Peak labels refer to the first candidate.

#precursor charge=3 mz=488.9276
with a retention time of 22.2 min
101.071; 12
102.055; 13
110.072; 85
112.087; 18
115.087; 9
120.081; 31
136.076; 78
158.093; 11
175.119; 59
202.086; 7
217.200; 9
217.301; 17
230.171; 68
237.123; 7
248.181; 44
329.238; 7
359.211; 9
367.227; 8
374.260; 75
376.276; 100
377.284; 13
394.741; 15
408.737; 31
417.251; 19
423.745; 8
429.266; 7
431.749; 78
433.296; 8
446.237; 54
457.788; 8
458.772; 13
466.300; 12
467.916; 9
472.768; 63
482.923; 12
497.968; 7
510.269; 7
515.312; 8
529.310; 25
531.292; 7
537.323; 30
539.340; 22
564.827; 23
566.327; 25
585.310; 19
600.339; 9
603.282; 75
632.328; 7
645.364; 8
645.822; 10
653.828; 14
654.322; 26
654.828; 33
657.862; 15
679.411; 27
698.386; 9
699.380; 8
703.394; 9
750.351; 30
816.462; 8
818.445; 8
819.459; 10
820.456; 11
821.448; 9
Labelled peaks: 431.749 -> y7++, 603.282 -> b3, 230.171 -> cleaved tag, 175.119 -> y1, 446.237 -> y4, 120.081 -> Imm-F, 750.351 -> b4, 585.310 -> y5-NH3, 112.087 -> Imm-R-NH3, 102.055 -> Imm-E, 482.923 -> precursor-H2O+++, 158.093 -> y1-NH3, 645.822 -> b9++, 359.211 -> b1, 698.386 -> y6-NH3, 510.269 -> b6++
Interpretation: (+229.16)-EEDFIRPSSR
Probability: 98%
Modified residues: a TMT 6/10/11-plex tag on the N-terminus
Theoretical neutral mass: 1463.7571 Da
Matched intensity: 33%
Taxon: Rattus norvegicus

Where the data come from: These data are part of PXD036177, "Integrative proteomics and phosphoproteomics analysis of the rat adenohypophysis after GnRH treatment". Source organism: Rattus norvegicus. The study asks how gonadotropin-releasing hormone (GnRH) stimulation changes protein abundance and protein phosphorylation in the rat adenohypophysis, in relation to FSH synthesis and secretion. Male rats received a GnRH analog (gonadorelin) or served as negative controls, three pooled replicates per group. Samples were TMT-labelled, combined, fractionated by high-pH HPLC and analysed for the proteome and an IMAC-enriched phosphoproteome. The sample: material: adenohypophysis; multiplexed conditions: negative control and GnRH (gonadorelin) treated. The peptides come from proteins digested with trypsin. These are HCD spectra acquired on Q Exactive HF.